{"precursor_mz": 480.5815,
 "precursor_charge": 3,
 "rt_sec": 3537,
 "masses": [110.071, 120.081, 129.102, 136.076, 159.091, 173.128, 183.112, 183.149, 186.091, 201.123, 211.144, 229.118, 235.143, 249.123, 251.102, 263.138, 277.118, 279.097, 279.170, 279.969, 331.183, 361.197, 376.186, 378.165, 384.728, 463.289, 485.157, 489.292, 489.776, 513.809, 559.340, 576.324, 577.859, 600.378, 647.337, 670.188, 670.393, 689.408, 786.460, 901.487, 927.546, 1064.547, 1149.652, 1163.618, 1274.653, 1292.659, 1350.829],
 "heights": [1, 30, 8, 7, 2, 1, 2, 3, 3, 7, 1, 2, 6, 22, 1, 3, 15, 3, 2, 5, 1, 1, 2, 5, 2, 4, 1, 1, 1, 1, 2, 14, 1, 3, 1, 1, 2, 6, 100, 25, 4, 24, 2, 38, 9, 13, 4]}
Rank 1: FEVYDPLSKRW (confidence 99%)
Modified residues: none | Elemental formula: C69H98N16O18 | Monoisotopic mass: 1438.7245 Da | Error: -1.3 ppm | Share of listed intensity explained: 88% | Measured neutral mass: 1438.723 Da
Ion assignments:
- 361.197: y2
- 489.292: y3
- 576.324: y4
- 689.408: y5
- 786.460: y6
- 901.487: y7
- 1064.547: y8
- 1163.618: y9
- 1292.659: y10
- 277.118: b2
- 376.186: b3
- 384.728: y6-H2O++
- 1274.653: y10-H2O
- 249.123: a2
- 173.128: internal LS-CO
- 183.112: internal LS-H2O
- 183.149: internal PL-CO
- 201.123: internal LS
- 211.144: internal PL
- 229.118: internal EV
- 235.143: internal VY-CO
- 251.102: internal YD-CO
- 263.138: internal VY
- 279.097: internal YD
- 378.165: internal VYD
- 120.081: F immonium
- 136.076: Y immonium
- 159.091: W immonium

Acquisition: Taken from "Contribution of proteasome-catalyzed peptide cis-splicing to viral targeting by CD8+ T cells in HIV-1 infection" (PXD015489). The sample originates from Homo sapiens. Cells lysed, HLA-I complexes immunoprecipitated with W6/32, peptides acid-eluted, RP-HPLC fractionated (odd/even pools without beta2-microglobulin), label-free LC-MS/MS on Orbitrap Fusion Lumos with de novo sequencing. Recorded for this sample: strain: C8166; material: T cell line cells; treatment: uninfected; extract: HLA class I-bound peptides (W6/32 immunoprecipitation). Digestion: none; peptides measured without protease treatment. Note that the instrument was Orbitrap Fusion Lumos.